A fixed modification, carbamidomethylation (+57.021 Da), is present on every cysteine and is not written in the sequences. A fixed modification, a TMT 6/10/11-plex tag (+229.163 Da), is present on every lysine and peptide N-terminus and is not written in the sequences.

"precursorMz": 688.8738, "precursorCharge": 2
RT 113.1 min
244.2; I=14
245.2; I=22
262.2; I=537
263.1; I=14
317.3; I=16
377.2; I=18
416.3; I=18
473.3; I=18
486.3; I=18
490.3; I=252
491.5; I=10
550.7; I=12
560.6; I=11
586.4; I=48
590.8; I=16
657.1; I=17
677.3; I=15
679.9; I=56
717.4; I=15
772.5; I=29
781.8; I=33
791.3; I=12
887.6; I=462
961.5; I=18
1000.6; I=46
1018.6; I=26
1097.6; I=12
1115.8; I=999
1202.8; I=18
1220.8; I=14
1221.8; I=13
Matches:
1. SVGLWDLN[Deamidated]SR | 99%
Mods: deamidation on N8; Elemental formula: C58[13C]4H98N15[15N]O19; Error: +2.3 ppm; Bond coverage: 6 of 9; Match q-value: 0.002; Protein match: Trehalase (PAPYR_6111, A0ABQ8UFV5); Location: 621-630
Labelled peaks:
  262.2 y2
  377.2 y3
  490.3 y4
  416.3 b2
  586.4 b4
  772.5 b5
  887.6 b6
  1000.6 b7
  1115.8 b8
  245.2 y2-NH3
  1097.6 b8-H2O
  679.9 p-H2O^2+
  491.5 y4 isotope

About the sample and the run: Material from Paratrimastix pyriformis was analysed. The digestion used trypsin. Mass spectrometer: Orbitrap Fusion. Fragmentation method: CID. Fragment masses are of low resolution, good to about 0.5 m/z.